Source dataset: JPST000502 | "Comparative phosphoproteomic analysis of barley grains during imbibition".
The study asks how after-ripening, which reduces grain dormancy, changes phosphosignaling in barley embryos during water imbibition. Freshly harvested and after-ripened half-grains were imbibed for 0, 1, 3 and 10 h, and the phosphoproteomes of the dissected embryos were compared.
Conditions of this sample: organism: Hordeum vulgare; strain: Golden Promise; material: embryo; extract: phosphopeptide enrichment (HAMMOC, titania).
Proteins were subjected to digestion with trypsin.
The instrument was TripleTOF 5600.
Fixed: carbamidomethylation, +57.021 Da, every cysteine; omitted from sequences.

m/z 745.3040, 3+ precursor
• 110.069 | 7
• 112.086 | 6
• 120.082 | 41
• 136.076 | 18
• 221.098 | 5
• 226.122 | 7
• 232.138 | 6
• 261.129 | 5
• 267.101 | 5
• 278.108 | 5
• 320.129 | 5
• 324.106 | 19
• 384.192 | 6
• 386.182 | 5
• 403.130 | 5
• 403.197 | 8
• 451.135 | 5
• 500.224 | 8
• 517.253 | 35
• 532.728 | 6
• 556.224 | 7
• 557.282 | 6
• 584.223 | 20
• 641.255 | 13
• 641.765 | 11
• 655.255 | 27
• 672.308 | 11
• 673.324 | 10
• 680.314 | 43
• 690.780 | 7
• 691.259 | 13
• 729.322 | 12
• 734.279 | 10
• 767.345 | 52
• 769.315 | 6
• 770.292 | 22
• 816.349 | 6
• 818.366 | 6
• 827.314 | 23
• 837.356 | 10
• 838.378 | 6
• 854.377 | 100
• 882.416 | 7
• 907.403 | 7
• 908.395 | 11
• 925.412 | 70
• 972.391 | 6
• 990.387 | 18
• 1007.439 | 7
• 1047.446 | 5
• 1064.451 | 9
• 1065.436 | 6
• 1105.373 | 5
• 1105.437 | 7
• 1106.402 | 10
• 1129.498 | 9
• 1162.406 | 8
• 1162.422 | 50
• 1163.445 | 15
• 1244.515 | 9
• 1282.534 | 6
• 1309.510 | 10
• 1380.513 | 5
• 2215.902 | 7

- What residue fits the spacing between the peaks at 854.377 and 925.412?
  With a residue mass of 71.037, alanine (A) matches the gap of 71.035.

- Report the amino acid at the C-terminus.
  It is arginine (R).

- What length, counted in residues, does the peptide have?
  20 amino acid residues.

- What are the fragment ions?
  [(232.138, "y2"), (403.197, "y4"), (517.253, "y5"), (680.314, "y6"), (767.345, "y7"), (854.377, "y8"), (925.412, "y9"), (1129.498, "y11"), (1244.515, "y12"), (324.106, "b2"), (584.223, "b4"), (655.255, "b5"), (770.292, "b6"), (827.314, "b7"), (990.387, "b8"), (1162.422, "b10"), (1309.510, "b11"), (1380.513, "b12"), (690.780, "b12++"), (734.279, "b13++"), (386.182, "y4-NH3"), (500.224, "y5-NH3"), (837.356, "y8-NH3"), (907.403, "y9-H2O"), (908.395, "y9-NH3"), (557.282, "b5-H3PO4"), (672.308, "b6-H3PO4"), (729.322, "b7-H3PO4"), (1007.439, "b9-H3PO4"), (1064.451, "b10-H3PO4"), (532.728, "b10-H3PO4++"), (1282.534, "b12-H3PO4"), (112.086, "immonium R-NH3"), (120.082, "immonium F"), (136.076, "immonium Y")]

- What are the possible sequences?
  RS(+79.97)PYADGYDGFASSYNNGGR
Probability correct: 99%
Competing matches: -

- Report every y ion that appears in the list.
  y2, y4, y5, y6, y7, y8, y9, y11 and y12.

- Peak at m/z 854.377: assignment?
  The ion y8 gives the peak at m/z 854.377; it corresponds to the last 8 residues (SSYNNGGR), charge 1+.